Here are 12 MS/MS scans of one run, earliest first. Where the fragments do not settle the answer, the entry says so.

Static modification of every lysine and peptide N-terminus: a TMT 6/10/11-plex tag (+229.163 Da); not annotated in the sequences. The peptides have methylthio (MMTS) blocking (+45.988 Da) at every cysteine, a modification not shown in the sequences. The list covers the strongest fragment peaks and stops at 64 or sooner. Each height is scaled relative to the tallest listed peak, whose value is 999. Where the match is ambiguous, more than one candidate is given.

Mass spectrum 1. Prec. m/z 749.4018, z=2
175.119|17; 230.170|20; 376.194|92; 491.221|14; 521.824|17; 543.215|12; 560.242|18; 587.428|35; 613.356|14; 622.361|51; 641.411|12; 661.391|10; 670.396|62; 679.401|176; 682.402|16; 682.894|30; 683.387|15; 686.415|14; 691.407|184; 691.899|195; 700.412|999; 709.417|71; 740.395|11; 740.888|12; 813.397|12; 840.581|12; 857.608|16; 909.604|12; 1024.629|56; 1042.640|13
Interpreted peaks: 175.119 y1 +R, 376.194 y4 +GGS, 491.221 y5 +D, 587.428 b1 +K, 840.581 b3 +PR, 560.242 y6-H3PO4, 813.397 y8-H3PO4, 909.604 b4-H3PO4, 1024.629 b5-H3PO4, 613.356 b8-H3PO4++, 700.412 parent-H3PO4++, 740.395 parent-H2O++, 740.888 parent-NH3++, 230.170 whole tag
Top candidate: KPRS[Phospho]DGGSR (0.98)
Taxon: Mus musculus; Precursor neutral mass: 1496.789 Da; Order not shown by the fragments: P2-R3, G6-S8

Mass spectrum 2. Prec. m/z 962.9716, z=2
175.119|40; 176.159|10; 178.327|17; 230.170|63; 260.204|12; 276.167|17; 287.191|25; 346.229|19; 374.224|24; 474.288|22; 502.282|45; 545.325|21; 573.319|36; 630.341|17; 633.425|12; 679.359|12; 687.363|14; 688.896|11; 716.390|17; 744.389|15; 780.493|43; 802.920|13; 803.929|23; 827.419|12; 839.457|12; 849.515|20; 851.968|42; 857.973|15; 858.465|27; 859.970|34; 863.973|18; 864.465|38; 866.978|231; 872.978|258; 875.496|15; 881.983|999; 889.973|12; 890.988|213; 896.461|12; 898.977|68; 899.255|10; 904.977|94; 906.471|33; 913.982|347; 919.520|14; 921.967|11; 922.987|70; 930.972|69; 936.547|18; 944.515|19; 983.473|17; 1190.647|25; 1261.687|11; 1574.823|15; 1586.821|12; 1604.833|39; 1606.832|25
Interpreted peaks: 175.119 y1 +R, 276.167 y2 +T, 633.425 y3 +K, 780.493 y4 +F, 287.191 b1 +G, 374.224 b2 +S, 502.282 b3 +Q, 573.319 b4 +A, 630.341 b5 +G, 687.363 b6 +G, 744.389 b7 +G, 849.515 y5-H3PO4, 936.547 y6-H3PO4, 827.419 b8-CH4SO, 346.229 a2, 474.288 a3, 545.325 a4, 716.390 a7, 913.982 parent-H3PO4++, 930.972 parent-CH4SO++, 230.170 whole tag
Top candidate: GSQAGGGM[Oxidation]SS[Phospho]FKTR (0.85) or GSQAGGGM[Oxidation]S[Phospho]SFKTR (0.15)
Localization is not certain.
Taxon: Mus musculus; Precursor neutral mass: 1923.929 Da; Order not shown by the fragments: M8-S10

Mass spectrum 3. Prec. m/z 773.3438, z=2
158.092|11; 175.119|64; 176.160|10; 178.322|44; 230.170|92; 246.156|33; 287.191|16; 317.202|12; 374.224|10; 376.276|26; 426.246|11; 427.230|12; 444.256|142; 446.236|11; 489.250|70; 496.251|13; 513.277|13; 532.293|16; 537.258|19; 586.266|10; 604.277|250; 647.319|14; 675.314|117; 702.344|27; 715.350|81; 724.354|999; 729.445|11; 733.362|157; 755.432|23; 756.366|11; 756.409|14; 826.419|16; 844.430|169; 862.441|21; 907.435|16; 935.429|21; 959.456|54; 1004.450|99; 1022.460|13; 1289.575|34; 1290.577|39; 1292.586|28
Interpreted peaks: 175.119 y1 +R, 246.156 y2 +A, 444.256 y4 +PT, 287.191 b1 +G, 374.224 b2 +S, 489.250 b3 +D, 604.277 b4 +D, 675.314 b5 +A, 935.429 b7 +PY, 158.092 y1-NH3, 426.246 y4-H2O, 427.230 y4-NH3, 513.277 y5-H3PO4, 844.430 y8-H3PO4, 959.456 y9-H3PO4, 586.266 b4-H2O, 1004.450 b8-H3PO4, 647.319 a5, 907.435 a7, 724.354 parent-H3PO4++, 230.170 whole tag
Top candidate: GSDDAPYS[Phospho]PTAR (0.99)
Taxon: Mus musculus; Precursor neutral mass: 1544.673 Da; Order not shown by the fragments: P6-Y7, P9-T10

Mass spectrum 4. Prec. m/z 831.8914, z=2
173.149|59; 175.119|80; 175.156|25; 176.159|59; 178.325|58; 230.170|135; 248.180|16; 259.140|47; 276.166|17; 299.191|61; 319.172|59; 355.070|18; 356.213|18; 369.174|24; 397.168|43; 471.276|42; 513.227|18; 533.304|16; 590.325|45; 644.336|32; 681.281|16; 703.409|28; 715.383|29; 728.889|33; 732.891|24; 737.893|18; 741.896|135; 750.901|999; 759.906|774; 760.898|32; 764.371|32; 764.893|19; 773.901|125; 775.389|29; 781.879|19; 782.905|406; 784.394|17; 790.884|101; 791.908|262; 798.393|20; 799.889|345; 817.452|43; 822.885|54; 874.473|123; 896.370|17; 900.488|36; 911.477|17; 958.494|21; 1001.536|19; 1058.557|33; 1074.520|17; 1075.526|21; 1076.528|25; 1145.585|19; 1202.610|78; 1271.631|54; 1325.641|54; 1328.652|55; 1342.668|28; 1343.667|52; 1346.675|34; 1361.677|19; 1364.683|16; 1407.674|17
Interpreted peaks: 175.119 y1 +R, 276.166 y2 +T, 533.304 y5 +GSL, 590.325 y6 +G, 703.409 y7 +L, 817.452 y8 +N, 397.168 b1 +S[Phospho], 259.140 y2-NH3, 900.488 y9-CH4SO, 1001.536 y10-CH4SO, 1058.557 y11-CH4SO, 1145.585 y12-CH4SO, 1202.610 y13-CH4SO, 356.213 b2-H3PO4, 681.281 b5-H2O, 896.370 b7-CH4SO, 369.174 a1, 513.227 a3, 782.905 parent-H3PO4++, 799.889 parent-CH4SO++, 822.885 parent-H2O++, 230.170 whole tag
Top candidate: S[Phospho]GSGTM[Oxidation]NLGGSLTR (0.98)
Taxon: Mus musculus; Precursor neutral mass: 1661.768 Da; Order not shown by the fragments: G2-M6, G10-L12

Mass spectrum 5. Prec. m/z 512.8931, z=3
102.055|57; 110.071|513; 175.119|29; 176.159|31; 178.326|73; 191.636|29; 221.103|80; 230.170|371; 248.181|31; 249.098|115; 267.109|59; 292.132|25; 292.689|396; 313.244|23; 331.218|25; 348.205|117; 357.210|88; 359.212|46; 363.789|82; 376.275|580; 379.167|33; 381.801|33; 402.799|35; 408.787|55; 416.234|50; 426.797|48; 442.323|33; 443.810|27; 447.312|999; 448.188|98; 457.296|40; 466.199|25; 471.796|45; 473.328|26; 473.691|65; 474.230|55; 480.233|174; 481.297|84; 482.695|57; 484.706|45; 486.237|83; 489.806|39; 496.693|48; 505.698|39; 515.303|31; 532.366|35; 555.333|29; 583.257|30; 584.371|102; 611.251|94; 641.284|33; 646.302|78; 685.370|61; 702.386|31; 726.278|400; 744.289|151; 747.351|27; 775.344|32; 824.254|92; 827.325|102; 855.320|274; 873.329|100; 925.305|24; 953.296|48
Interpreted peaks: 376.275 y1 +K, 447.312 y2 +A, 584.371 y3 +H, 292.689 y3++, 357.210 y4++ +E, 379.167 b1 +C, 824.254 b4 +S[Phospho]YD, 953.296 b5 +E, 348.205 y4-H2O++, 448.188 b2-H3PO4, 611.251 b3-H3PO4, 726.278 b4-H3PO4, 855.320 b5-H3PO4, 496.693 b6-H3PO4++, 925.305 a5, 480.233 parent-H3PO4+++, 249.098 int EH-H2O, 267.109 int EH, 102.055 imm(E), 110.071 imm(H), 230.170 whole tag
Top candidate: CS[Phospho]YDEHAK (0.99)
Taxon: Mus musculus; Precursor neutral mass: 1535.657 Da; Order not shown by the fragments: S2-D4

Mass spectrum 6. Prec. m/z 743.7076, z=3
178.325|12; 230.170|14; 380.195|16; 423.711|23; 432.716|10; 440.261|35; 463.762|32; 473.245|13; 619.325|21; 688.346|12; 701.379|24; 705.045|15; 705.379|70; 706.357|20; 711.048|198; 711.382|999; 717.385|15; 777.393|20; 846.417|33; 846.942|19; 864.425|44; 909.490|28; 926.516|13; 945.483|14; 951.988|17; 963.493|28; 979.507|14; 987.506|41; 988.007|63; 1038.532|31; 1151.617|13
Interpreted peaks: 619.325 b5, 706.357 b6 +S, 777.393 b7 +A, 864.425 b8 +S, 963.493 b9 +V, 440.261 y4-H3PO4, 926.516 y9-H3PO4, 463.762 y9-H3PO4++, 688.346 b6-H2O, 846.417 b8-H2O, 945.483 b9-H2O, 711.048 parent-H3PO4+++, 230.170 whole tag
Top candidate: GSSSASASVIEGSSVRPVS[Phospho]R (0.65) or GSSSASASVIEGS[Phospho]SVRPVSR (0.15) or GSSSASASVIEGSS[Phospho]VRPVSR (0.10)
Localization is not certain.
Taxon: Mus musculus; Precursor neutral mass: 2228.101 Da

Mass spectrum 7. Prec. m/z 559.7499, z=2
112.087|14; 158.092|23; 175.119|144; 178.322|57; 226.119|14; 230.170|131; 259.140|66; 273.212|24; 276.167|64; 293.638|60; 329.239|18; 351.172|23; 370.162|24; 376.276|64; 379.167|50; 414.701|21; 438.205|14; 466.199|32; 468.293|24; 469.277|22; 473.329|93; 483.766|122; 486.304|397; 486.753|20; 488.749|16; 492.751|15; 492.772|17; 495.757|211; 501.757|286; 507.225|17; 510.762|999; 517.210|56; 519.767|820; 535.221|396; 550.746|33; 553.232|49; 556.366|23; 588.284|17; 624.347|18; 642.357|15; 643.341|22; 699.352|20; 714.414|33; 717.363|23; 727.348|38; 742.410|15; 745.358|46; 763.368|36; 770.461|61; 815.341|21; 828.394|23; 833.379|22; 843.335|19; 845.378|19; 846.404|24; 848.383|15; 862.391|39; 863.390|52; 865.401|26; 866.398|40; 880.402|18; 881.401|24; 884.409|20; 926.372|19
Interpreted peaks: 175.119 y1 +R, 276.167 y2 +T, 486.304 y4 +PL, 379.167 b1 +C, 466.199 b2 +S, 843.335 b5 +S[Phospho]PL, 158.092 y1-NH3, 259.140 y2-NH3, 468.293 y4-H2O, 469.277 y4-NH3, 642.357 y6-H3PO4, 535.221 b3-H3PO4, 745.358 b5-H3PO4, 846.404 b6-H3PO4, 926.372 b6-H2O, 351.172 a1, 438.205 a2, 815.341 a5, 510.762 parent-H3PO4++, 550.746 parent-H2O++, 112.087 imm(R-NH3), 230.170 whole tag
Top candidate: CSS[Phospho]PLTR (0.99)
Taxon: Mus musculus; Precursor neutral mass: 1117.485 Da; Order not shown by the fragments: P4-L5

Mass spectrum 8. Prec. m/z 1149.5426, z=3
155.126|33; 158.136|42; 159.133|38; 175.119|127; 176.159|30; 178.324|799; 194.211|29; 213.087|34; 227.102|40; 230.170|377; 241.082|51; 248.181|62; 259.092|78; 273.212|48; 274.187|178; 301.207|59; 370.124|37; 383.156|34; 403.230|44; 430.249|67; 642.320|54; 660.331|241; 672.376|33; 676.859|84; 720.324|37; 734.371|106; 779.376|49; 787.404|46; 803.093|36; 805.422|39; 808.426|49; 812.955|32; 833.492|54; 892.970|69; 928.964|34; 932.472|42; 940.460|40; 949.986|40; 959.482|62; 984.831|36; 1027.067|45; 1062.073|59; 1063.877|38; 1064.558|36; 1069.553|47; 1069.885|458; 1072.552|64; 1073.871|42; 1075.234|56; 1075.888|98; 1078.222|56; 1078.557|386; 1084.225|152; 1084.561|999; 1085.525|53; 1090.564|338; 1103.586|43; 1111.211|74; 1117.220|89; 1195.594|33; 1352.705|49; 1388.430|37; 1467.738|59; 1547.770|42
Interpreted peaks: 175.119 y1 +R, 274.187 y2 +V, 403.230 y3 +E, 660.331 y5 +QE, 959.482 y8 +LAD, 301.207 b1 +A, 430.249 b2 +E, 779.376 b5 +GYE, 1352.705 b8 +KTD, 676.859 b8++, 1467.738 b9 +D, 734.371 b9++, 642.320 y5-H2O, 808.426 y12-H3PO4++, 1195.594 b15-H3PO4++, 273.212 a1, 230.170 whole tag
Top candidate: AEGYEKTDDVS[Phospho]EKTS[Phospho]LADQEEVR (0.75) or AEGYEKTDDVS[Phospho]EKT[Phospho]SLADQEEVR (0.20)
Localization is not certain.
Taxon: Mus musculus; Precursor neutral mass: 3445.606 Da

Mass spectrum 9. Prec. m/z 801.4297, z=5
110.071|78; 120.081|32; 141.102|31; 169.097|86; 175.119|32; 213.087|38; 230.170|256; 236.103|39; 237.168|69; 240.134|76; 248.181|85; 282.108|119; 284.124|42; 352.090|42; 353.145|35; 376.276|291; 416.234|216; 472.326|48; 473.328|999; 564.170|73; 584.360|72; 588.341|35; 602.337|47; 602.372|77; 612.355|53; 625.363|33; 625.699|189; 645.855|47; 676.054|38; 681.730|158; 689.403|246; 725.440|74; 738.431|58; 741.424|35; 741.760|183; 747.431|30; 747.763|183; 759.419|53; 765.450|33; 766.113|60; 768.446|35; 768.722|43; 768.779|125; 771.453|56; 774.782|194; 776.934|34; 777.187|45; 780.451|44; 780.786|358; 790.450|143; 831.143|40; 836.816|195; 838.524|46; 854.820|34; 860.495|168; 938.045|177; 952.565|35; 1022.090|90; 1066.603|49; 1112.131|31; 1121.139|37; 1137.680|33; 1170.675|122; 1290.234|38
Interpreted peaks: 376.276 y1 +K, 473.328 y2 +P, 237.168 y2++, 602.372 y3 +E, 689.403 y4 +S, 790.450 y5 +T, 416.234 b2 +AD, 612.355 b4 +PV, 725.440 b5 +L, 838.524 b6 +L, 952.565 b7 +N, 1066.603 b8 +N, 602.337 b9++ +H, 645.855 b10++ +S, 759.419 b12++ +NL, 938.045 b13++ +K, 625.699 b13+++, 1022.090 b15++ +PA, 681.730 b15+++, 1121.139 b17++ +PT, 747.763 b17+++, 1170.675 b18++ +V, 780.786 b18+++, 836.816 b20+++ +PA, 1290.234 b21++ +A, 860.495 b21+++, 584.360 y3-H2O, 1112.131 b17-H2O++, 141.102 int PA-CO, 169.097 int PA, 213.087 int DP, 240.134 int PAA, 284.124 int PDA, 352.090 int PSS[Phospho], 564.170 int PSS[Phospho]PD, 110.071 imm(H), 230.170 whole tag
Top candidate: ADPVLLNNHSNLKPAPTVPAAPSS[Phospho]PDATSEPK (0.75) or ADPVLLNNHSNLKPAPTVPAAPS[Phospho]SPDATSEPK (0.20)
Localization is not certain.
Taxon: Mus musculus; Precursor neutral mass: 4002.112 Da

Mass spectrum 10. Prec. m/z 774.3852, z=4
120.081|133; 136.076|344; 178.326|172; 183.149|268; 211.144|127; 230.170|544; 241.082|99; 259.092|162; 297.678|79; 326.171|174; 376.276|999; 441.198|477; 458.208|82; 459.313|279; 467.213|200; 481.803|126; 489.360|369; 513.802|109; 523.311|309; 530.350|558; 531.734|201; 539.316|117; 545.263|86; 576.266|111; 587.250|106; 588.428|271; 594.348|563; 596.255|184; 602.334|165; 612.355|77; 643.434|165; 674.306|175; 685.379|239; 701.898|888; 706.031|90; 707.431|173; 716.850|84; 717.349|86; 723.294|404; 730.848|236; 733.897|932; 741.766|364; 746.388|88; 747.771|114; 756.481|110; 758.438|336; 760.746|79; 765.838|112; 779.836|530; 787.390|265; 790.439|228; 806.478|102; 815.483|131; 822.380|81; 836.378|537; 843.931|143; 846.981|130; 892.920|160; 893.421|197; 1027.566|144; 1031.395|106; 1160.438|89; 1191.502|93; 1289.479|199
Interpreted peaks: 513.802 y6++, 733.897 y10++, 790.439 y11++ +L, 846.981 y12++ +L, 602.334 b4, 1031.395 b7 +M[Oxidation]S[Phospho]D, 1160.438 b8 +E, 1289.479 b9 +E, 481.803 y6-CH4SO++, 701.898 y10-CH4SO++, 758.438 y11-CH4SO++, 1191.502 b9-H3PO4, 459.313 a3, 136.076 imm(Y), 230.170 whole tag
Top candidate: SLGDM[Oxidation]S[Phospho]DEELLLPIDDYLAM[Oxidation]KR (0.85) or S[Phospho]LGDM[Oxidation]SDEELLLPIDDYLAM[Oxidation]KR (0.05)
Localization is not certain.
Taxon: Mus musculus; Precursor neutral mass: 3093.512 Da; Order not shown by the fragments: S1-D4, M5-D7, P13-D16, Y17-R22

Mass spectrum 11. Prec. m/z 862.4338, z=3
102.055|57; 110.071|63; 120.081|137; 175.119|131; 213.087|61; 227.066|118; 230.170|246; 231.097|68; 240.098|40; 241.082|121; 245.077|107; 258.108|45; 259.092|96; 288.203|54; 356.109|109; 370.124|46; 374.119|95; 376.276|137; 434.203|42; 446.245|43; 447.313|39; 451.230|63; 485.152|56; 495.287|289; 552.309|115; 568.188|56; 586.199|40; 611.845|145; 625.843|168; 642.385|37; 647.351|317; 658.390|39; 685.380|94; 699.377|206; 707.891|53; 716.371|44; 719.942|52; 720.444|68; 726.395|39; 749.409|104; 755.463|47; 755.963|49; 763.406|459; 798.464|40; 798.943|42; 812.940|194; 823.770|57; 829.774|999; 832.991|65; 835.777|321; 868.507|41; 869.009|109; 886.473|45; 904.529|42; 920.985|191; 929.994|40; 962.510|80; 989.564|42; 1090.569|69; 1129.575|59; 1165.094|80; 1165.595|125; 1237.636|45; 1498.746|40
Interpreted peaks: 175.119 y1 +R, 451.230 y3 +FE, 647.351 y5 +PV, 446.245 b2 +SE, 989.564 b5 +AKD, 495.287 b5++, 552.309 b6++ +N, 625.843 b7++ +F, 699.377 b8++ +F, 763.406 b9++ +Q, 812.940 b10++ +V, 886.473 b11++ +F, 434.203 y3-NH3, 716.371 y6-H3PO4, 962.510 y8-H3PO4, 1090.569 y9-H3PO4, 1237.636 y10-H3PO4, 1498.746 y12-H3PO4, 920.985 b12-H3PO4++, 829.774 parent-H3PO4+++, 102.055 imm(E), 120.081 imm(F), 230.170 whole tag
Top candidate: SEAKDNFFQVFS[Phospho]PVFER (0.99)
Taxon: Mus musculus; Precursor neutral mass: 2584.280 Da; Order not shown by the fragments: S1-E2, A3-D5, P13-V14, F15-E16

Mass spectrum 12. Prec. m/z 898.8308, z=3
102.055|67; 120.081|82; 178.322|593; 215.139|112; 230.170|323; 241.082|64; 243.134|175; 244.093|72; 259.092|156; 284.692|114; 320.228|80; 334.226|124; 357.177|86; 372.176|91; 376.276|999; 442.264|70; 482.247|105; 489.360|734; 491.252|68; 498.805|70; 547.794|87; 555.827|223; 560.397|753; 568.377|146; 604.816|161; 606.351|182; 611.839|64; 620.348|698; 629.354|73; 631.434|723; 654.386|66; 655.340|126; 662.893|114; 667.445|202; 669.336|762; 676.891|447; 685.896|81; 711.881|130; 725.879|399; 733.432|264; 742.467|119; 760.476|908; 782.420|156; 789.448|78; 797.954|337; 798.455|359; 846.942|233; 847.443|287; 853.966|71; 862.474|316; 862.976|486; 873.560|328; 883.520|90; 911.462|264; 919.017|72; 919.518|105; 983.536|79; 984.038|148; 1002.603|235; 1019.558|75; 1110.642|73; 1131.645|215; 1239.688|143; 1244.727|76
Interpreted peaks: 376.276 y1 +K, 489.360 y2 +I, 560.397 y3 +A, 631.434 y4 +A, 760.476 y5 +E, 873.560 y6 +I, 1002.603 y7 +E, 1131.645 y8 +E, 1244.727 y9 +L, 491.252 b6++, 547.794 b7++ +L, 604.816 b8++ +N, 669.336 b9++ +E, 725.879 b10++ +L, 782.420 b11++ +L, 846.942 b12++ +E, 911.462 b13++ +E, 742.467 y5-H2O, 568.377 b3-H3PO4, 284.692 b3-H3PO4++, 667.445 b4-H3PO4, 334.226 b4-H3PO4++, 883.520 b6-H3PO4, 442.264 b6-H3PO4++, 482.247 b6-H2O++, 498.805 b7-H3PO4++, 1110.642 b8-H3PO4, 555.827 b8-H3PO4++, 1239.688 b9-H3PO4, 620.348 b9-H3PO4++, 676.891 b10-H3PO4++, 733.432 b11-H3PO4++, 797.954 b12-H3PO4++, 862.474 b13-H3PO4++, 919.017 b14-H3PO4++, 983.536 b15-H3PO4++, 215.139 int EL-CO, 241.082 int EE-H2O, 243.134 int EL, 244.093 int NE, 259.092 int EE, 357.177 int ELN, 372.176 int LEE, 102.055 imm(E), 230.170 whole tag, 798.455 b12-H3PO4++ 13C, 847.443 b12++ 13C, 862.976 b13-H3PO4++ 13C, 919.518 b14-H3PO4++ 13C, 984.038 b15-H3PO4++ 13C
Top candidate: RLS[Phospho]VSELNELLEEIEAAIK (0.99)
Taxon: Mus musculus; Precursor neutral mass: 2693.471 Da; Order not shown by the fragments: R1-E6

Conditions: The biological source of the sample is Mus musculus. Sample details: strain: C57BL/6J; material: quadriceps muscle; extract: TiO2 phosphopeptide enrichment (acetyl-lysine flow-through); sex: male; mixed groups: young, aged, aged + Corylin, pooled reference. Enzyme: trypsin. Tandem mass spectra were obtained on Orbitrap Fusion Lumos.